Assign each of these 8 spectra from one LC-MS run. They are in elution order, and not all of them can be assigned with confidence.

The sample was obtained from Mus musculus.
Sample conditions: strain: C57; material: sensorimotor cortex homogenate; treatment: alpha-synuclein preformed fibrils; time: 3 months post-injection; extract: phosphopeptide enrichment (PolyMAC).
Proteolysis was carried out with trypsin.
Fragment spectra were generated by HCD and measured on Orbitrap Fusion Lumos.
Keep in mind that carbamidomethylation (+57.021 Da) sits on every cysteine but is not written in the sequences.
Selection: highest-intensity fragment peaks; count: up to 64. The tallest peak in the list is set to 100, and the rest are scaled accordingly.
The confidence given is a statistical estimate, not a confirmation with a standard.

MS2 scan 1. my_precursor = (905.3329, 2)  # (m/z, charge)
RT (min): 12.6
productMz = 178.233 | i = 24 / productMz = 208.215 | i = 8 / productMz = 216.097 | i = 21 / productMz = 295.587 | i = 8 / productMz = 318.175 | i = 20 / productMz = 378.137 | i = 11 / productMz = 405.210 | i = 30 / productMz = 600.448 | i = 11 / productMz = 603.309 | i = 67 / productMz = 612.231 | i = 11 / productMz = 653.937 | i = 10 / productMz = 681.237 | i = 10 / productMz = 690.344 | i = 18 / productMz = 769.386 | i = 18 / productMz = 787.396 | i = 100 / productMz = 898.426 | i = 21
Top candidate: SQS[Phospho]S[Phospho]DTEQPSPTSGGGK
Match confidence: tentative, 50%
Lower-ranked matches: SQS[Phospho]SDT[Phospho]EQPSPTSGGGK, doubtful, 15%; SQSS[Phospho]DT[Phospho]EQPSPTSGGGK, doubtful, 15%
Matched peaks under the best match:
mz,ion
318.175,y4
405.210,y5
603.309,y7
690.344,y8
787.396,y9
216.097,b2
769.386,y9-H2O
898.426,y10-NH3

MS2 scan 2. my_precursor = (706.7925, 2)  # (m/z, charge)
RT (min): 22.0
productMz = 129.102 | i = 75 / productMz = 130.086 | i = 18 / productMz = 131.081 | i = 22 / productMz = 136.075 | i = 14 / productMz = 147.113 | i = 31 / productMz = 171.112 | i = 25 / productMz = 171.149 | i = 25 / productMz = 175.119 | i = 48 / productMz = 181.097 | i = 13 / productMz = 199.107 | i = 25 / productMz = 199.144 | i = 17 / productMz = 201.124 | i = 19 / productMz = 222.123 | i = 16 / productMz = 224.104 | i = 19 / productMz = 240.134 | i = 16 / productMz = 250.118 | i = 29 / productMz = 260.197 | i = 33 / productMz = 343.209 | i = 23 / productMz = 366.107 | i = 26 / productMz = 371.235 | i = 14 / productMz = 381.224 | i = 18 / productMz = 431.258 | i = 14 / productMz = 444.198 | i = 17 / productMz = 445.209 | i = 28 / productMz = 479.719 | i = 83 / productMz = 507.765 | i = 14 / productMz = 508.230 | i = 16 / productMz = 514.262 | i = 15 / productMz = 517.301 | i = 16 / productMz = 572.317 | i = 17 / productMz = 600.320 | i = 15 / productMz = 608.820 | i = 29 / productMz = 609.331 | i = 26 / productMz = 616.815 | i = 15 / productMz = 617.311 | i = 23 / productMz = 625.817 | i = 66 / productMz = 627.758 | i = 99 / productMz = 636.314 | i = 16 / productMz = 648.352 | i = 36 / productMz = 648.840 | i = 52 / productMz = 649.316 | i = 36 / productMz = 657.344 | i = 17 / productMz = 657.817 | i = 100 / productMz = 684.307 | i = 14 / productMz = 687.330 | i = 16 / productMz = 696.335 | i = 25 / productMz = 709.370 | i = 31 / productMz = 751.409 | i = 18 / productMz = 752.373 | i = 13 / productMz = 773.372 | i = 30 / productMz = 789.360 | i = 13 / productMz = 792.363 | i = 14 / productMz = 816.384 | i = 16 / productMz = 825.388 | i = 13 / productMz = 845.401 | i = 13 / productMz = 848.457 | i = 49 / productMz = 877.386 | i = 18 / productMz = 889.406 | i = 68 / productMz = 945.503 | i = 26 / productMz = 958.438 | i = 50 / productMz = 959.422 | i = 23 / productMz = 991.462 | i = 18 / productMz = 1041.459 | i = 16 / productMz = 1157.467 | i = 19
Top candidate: SAPTS[Phospho]PCDQELK
Match confidence: confident, 98%
Mass error: +1.0 ppm | Order not fixed by the main ion series: S1-A2, T4-S5, C7-D8, Q9-E10
Matched peaks:
mz,ion
147.113,y1
260.197,y2
517.301,y4
792.363,y6
889.406,y7
445.209,y7++
1157.467,y9
627.758,y10++
129.102,y1-H2O
130.086,y1-NH3
371.235,y3-H2O
958.438,y8-H3PO4
479.719,y8-H3PO4++
131.081,a2
366.107,internal PTS[Phospho]

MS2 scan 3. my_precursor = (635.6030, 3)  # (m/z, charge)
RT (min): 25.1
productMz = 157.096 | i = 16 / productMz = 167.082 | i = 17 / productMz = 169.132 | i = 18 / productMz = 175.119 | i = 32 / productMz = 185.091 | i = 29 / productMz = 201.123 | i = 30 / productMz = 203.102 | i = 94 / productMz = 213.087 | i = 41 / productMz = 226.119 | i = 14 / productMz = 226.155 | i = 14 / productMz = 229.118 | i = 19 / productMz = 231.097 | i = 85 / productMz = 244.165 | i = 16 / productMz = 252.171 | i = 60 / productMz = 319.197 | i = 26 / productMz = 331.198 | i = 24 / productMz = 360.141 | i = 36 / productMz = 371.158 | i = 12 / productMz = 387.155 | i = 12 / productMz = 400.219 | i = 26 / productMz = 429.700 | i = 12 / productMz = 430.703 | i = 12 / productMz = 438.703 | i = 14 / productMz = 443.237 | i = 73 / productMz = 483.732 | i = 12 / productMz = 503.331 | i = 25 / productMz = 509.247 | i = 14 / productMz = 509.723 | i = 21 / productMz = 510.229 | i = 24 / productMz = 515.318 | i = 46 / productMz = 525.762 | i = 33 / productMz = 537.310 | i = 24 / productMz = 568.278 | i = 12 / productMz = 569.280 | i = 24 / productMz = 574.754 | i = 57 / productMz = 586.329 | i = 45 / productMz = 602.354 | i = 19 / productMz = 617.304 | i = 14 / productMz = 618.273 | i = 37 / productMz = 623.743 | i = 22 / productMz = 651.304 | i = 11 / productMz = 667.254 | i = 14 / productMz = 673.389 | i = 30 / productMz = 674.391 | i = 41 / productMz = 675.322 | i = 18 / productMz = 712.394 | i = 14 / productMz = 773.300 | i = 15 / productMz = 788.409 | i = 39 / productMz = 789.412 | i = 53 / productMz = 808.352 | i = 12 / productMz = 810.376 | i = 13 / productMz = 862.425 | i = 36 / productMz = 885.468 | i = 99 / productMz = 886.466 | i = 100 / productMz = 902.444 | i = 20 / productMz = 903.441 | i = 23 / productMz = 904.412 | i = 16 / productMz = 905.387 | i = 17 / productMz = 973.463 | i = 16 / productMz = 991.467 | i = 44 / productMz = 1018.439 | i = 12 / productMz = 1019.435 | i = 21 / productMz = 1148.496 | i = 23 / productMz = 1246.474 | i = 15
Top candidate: TEEVLSPDGS[Phospho]PSKS[Phospho]PSK
Match confidence: leaning, 80%
Lower-ranked matches: TEEVLSPDGS[Phospho]PSKSPS[Phospho]K, doubtful, 10%
Matched peaks under the best match:
mz,ion
331.198,y3
810.376,y7
1246.474,y11
623.743,y11++
667.254,y12++
231.097,b2
360.141,b3
157.096,y3-H2O++
400.219,y4-H3PO4
712.394,y7-H3PO4
1148.496,y11-H3PO4
574.754,y11-H3PO4++
618.273,y12-H3PO4++
213.087,b2-H2O
203.102,a2

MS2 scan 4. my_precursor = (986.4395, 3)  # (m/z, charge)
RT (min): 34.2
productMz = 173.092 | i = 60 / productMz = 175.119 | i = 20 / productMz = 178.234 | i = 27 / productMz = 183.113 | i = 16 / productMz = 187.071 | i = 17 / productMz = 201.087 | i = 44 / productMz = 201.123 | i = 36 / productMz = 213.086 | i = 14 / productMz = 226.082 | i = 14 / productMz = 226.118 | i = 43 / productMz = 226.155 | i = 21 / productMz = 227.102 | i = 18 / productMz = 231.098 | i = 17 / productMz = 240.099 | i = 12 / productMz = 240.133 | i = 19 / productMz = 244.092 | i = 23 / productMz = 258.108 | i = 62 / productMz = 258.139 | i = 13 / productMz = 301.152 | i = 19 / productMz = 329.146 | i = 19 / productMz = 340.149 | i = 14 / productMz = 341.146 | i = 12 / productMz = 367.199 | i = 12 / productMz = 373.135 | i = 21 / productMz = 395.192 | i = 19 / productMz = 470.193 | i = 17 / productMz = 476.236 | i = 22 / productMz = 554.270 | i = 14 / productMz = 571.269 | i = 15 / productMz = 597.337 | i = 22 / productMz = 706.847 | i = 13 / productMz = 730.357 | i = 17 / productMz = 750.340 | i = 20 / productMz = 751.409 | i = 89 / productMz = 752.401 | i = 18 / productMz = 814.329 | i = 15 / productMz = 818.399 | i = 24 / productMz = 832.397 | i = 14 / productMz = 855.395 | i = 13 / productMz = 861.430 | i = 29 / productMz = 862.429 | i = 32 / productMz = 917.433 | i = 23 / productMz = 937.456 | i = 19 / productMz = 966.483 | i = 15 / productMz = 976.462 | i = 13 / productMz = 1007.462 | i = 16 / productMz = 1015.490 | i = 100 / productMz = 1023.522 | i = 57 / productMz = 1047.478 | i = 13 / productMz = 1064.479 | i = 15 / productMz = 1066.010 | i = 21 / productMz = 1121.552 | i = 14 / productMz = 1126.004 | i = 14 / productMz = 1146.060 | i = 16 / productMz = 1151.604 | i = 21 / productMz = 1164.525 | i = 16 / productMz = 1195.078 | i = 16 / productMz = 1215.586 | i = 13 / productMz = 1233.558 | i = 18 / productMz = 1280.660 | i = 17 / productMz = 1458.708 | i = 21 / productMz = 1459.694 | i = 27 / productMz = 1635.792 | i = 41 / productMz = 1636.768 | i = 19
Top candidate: EVENEQTPVS[Phospho]EPEEEKGSQPGPPVER
Match confidence: fairly confident, 90%
Mass error: -0.3 ppm | Order not fixed by the main ion series: E1-T7, P8-E11, P12-E14, S18-Q19, P20-G21, P22-E25
Matched peaks:
mz,ion
175.119,y1
597.337,y5
751.409,y7
966.483,y9
1023.522,y10
1151.604,y11
1280.660,y12
1635.792,y15
818.399,y15++
1064.479,y19++
367.199,y7-H2O++
862.429,y8-NH3
917.433,y17-H3PO4++
1015.490,y19-H3PO4++
1066.010,y20-H3PO4++
340.149,b3-H2O
201.123,a2
373.135,internal ENE

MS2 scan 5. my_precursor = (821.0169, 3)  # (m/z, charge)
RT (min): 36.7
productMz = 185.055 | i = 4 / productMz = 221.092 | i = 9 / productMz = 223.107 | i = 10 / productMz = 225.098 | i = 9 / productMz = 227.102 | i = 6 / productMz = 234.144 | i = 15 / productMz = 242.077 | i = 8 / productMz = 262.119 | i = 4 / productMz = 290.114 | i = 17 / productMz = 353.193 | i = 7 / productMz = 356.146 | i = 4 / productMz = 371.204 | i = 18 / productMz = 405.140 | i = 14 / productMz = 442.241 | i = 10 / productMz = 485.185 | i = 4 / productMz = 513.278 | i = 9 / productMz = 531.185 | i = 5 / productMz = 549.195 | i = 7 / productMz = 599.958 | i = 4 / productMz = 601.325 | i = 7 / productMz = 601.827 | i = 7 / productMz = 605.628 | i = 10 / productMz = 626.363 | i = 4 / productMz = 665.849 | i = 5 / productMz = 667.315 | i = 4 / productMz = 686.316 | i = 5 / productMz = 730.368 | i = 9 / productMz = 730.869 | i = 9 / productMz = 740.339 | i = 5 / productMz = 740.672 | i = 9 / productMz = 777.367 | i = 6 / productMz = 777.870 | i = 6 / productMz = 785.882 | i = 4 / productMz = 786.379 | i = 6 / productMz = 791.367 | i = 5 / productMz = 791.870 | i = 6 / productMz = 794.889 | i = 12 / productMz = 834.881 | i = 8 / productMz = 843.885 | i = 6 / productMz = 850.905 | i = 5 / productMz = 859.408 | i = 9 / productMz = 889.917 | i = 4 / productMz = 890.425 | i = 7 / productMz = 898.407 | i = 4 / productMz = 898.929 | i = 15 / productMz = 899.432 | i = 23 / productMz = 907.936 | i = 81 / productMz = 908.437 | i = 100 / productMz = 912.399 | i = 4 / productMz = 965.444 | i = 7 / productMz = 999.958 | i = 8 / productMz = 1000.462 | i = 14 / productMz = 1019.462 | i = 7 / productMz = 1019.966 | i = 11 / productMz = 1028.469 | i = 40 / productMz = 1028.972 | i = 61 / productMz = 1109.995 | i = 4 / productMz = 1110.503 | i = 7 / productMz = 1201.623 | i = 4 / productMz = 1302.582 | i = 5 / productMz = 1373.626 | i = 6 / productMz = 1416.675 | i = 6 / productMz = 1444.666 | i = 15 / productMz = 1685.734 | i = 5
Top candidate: GSYGS[Phospho]DPEEEEYRQQLAAHSK
Match confidence: confident, 99%
Mass error: +2.4 ppm | Order not fixed by the main ion series: G1-S5, Y12-Q15, S20-K21
Matched peaks:
mz,ion
234.144,y2
371.204,y3
442.241,y4
513.278,y5
626.363,y6
601.325,y10++
665.849,y11++
730.368,y12++
794.889,y13++
859.408,y14++
907.936,y15++
965.444,y16++
353.193,y3-H2O
785.882,y13-H2O++
786.379,y13-NH3++
850.905,y14-NH3++
898.929,y15-H2O++
899.432,y15-NH3++
999.958,y17-H3PO4++
1028.469,y18-H3PO4++
1109.995,y19-H3PO4++
290.114,b3-H2O
549.195,b6-H3PO4
221.092,internal YG
225.098,internal HS
227.102,internal PE
356.146,internal PEE
485.185,internal PEEE
601.827,y10++ isotope
730.869,y12++ isotope
908.437,y15++ isotope
1000.462,y17-H3PO4++ isotope
1028.972,y18-H3PO4++ isotope
1110.503,y19-H3PO4++ isotope

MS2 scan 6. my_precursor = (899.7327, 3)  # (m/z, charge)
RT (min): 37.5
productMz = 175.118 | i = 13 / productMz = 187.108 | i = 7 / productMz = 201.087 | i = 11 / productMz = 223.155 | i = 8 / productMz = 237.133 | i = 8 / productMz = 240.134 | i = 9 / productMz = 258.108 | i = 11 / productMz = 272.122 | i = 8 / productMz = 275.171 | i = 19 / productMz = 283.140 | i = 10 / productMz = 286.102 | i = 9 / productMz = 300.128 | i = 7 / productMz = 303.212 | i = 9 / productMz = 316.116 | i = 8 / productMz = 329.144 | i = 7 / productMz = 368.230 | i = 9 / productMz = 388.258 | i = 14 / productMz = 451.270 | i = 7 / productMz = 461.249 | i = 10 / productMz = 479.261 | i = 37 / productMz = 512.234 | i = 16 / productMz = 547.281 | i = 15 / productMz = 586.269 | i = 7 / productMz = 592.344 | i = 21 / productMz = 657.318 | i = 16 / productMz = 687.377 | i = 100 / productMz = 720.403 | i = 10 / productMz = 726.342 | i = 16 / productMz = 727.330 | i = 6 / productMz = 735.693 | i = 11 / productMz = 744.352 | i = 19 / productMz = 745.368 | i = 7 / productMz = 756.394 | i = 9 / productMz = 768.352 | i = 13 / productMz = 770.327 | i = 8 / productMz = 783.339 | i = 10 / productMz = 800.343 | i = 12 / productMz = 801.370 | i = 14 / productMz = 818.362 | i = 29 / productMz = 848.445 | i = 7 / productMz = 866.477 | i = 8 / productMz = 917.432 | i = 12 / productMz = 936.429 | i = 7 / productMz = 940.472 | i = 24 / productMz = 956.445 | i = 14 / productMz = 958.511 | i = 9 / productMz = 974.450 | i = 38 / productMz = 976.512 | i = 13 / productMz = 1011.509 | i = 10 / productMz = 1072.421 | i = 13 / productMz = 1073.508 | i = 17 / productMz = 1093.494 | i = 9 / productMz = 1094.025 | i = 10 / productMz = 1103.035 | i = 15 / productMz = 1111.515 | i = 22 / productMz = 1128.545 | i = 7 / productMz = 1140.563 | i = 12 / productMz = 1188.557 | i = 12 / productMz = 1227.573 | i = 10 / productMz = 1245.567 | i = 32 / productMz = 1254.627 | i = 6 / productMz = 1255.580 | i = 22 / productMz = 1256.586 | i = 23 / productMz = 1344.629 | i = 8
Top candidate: KEEQAASPVAEDVGDVGVSS[Phospho]DDEKR
Match confidence: tentative, 60%
Lower-ranked matches: KEEQAASPVAEDVGDVGVS[Phospho]SDDEKR, tentative, 40%
Matched peaks under the best match:
mz,ion
175.118,y1
303.212,y2
547.281,y4
1072.421,y9
657.318,b6
744.352,b7
940.472,b9
1011.509,b10
1140.563,b11
1255.580,b12
818.362,y7-H3PO4
917.432,y8-H3PO4
974.450,y9-H3PO4
1073.508,y10-H3PO4
1188.557,y11-H3PO4
1245.567,y12-H3PO4
1344.629,y13-H3PO4
770.327,y14-H2O++
240.134,b2-H2O
726.342,b7-H2O
727.330,b7-NH3
272.122,internal DVG
316.116,internal AED
329.144,internal EQA
512.234,internal PVAED
1256.586,b12 isotope

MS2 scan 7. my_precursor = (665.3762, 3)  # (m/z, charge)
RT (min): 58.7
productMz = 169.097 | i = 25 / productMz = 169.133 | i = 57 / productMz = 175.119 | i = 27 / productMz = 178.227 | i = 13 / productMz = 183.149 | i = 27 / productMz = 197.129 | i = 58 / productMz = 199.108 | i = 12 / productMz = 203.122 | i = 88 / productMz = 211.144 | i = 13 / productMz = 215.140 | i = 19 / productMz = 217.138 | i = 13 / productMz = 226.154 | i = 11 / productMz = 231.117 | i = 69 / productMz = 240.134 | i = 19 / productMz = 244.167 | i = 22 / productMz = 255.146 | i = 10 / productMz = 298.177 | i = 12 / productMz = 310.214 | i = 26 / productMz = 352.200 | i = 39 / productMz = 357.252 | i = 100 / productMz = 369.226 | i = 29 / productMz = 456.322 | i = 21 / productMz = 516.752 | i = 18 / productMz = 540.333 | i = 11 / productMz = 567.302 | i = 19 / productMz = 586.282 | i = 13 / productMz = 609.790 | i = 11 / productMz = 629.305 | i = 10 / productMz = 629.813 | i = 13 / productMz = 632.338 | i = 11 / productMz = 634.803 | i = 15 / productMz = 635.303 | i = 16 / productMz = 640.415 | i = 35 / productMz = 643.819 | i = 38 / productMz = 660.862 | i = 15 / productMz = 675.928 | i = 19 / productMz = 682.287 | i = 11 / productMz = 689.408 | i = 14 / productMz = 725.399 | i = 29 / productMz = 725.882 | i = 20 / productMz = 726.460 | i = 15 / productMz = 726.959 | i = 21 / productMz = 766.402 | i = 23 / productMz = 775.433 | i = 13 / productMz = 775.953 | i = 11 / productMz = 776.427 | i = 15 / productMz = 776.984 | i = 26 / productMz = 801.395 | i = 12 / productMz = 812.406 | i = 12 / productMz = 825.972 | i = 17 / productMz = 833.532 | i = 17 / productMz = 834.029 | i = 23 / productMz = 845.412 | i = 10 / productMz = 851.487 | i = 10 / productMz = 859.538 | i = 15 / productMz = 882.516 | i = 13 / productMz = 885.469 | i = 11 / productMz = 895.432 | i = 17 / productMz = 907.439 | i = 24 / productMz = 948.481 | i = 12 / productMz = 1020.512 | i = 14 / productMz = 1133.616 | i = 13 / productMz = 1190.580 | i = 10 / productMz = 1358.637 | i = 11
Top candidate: VMLTTAGGTKGT[Phospho]VIKVPLK
Match confidence: tentative, 45%
Lower-ranked matches: VMLTTAGGT[Phospho]KGTVIKVPLK, tentative, 40%
Matched peaks under the best match:
mz,ion
357.252,y3
456.322,y4
689.408,y13++
775.433,y15++
825.972,y16++
882.516,y17++
231.117,b2
640.415,y13-H3PO4++
675.928,y14-H3PO4++
726.460,y15-H3PO4++
776.984,y16-H3PO4++
833.532,y17-H3PO4++
203.122,a2
310.214,internal VPL
726.959,y15-H3PO4++ isotope
834.029,y17-H3PO4++ isotope

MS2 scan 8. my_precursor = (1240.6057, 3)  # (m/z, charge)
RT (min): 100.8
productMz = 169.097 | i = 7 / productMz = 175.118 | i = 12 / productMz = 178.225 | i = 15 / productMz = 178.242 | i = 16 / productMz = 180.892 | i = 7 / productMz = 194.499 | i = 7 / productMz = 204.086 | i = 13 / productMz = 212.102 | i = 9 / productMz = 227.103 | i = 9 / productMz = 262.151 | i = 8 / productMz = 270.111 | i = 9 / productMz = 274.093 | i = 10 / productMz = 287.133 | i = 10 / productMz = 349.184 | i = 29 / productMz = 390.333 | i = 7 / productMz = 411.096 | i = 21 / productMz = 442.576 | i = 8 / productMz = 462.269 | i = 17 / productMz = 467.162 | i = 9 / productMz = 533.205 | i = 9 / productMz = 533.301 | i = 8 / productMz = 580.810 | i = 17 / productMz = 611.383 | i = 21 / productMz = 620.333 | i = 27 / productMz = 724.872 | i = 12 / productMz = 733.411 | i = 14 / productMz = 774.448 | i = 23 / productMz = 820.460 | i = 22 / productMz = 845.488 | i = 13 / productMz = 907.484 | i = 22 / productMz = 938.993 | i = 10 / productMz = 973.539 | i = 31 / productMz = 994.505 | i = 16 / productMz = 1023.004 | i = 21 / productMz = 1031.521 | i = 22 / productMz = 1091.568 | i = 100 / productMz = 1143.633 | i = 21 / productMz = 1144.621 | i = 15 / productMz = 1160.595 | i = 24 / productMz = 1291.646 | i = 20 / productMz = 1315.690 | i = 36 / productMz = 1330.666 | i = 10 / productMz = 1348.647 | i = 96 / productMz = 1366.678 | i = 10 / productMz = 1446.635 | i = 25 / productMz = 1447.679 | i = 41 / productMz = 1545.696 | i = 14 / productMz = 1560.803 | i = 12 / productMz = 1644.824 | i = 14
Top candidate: LRDLLYAQGLGDITDMTNALVGMS[Phospho]PSSSLSALSSR
Match confidence: confident, 99%
Mass error: +0.1 ppm | Order not fixed by the main ion series: L1-L5, G9-L10, G11-D12, I13-T17, N18-A19, G22-S24
Matched peaks:
mz,ion
175.118,y1
262.151,y2
349.184,y3
462.269,y4
533.301,y5
620.333,y6
733.411,y7
820.460,y8
907.484,y9
994.505,y10
1091.568,y11
1446.635,y14
1545.696,y15
611.383,b5
774.448,b6
845.488,b7
973.539,b8
1143.633,b10
1315.690,b12
938.993,b17++
1031.521,b19++
1160.595,y12-H3PO4
580.810,y12-H3PO4++
1291.646,y13-H3PO4
1348.647,y14-H3PO4
1560.803,y16-H3PO4
1023.004,b19-NH3++
287.133,internal TNA